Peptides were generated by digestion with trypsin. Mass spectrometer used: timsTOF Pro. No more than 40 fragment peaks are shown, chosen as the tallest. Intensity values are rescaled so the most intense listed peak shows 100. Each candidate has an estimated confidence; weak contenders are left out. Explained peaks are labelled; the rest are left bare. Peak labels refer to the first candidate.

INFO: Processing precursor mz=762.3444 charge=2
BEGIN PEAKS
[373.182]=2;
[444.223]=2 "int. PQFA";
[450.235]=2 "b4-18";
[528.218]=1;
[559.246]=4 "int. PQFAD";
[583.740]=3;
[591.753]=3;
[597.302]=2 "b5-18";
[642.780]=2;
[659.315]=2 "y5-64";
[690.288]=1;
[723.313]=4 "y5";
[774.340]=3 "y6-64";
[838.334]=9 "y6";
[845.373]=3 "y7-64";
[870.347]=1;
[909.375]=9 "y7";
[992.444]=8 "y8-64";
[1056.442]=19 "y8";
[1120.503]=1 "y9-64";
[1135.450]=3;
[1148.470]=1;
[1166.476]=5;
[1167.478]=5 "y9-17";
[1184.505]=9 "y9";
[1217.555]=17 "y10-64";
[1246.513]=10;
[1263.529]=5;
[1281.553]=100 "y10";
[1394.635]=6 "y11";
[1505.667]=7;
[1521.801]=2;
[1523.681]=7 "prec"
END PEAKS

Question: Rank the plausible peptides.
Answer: ELPQFADYM[+15.9949]HEK (confident, 99%)